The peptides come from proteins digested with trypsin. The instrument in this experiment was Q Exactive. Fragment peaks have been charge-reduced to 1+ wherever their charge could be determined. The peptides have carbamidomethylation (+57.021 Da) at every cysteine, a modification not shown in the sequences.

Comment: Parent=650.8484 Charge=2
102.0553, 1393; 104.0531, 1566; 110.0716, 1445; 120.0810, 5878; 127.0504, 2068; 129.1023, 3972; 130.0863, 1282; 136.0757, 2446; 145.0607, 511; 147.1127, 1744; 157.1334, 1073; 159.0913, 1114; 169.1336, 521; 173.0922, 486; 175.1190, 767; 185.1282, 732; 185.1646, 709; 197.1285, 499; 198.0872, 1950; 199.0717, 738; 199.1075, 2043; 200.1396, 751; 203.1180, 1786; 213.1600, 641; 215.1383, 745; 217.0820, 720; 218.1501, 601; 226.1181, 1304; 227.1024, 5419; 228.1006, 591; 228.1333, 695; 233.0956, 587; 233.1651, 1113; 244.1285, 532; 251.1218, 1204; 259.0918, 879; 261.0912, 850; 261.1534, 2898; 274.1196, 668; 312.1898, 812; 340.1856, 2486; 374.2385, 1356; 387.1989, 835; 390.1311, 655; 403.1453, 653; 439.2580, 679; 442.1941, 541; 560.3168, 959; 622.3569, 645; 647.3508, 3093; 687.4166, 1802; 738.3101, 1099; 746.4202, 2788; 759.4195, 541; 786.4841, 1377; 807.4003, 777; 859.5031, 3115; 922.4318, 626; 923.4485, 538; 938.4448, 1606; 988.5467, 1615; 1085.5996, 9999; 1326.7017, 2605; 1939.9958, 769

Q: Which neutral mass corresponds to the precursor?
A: The neutral mass is 1299.682 Da, from (m/z − 1.00728) × 2.

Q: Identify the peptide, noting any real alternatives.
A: (carb)-TAPEIVSWLNK
Estimated confidence: 90%

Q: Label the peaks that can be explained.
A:
147.1127,y1
261.1534,y2
374.2385,y3
560.3168,y4
647.3508,y5
746.4202,y6
859.5031,y7
988.5467,y8
1085.5996,y9
145.0607,b1
442.1941,b4
129.1023,y1-H2O
130.0863,y1-NH3
244.1285,y2-NH3
198.0872,b2-H2O
340.1856,internal-PEI
439.2580,internal-PEIV
102.0553,E immonium
159.0913,W immonium

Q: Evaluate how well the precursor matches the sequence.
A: With a calculated m/z of 650.8484, the error comes to 0.0 ppm.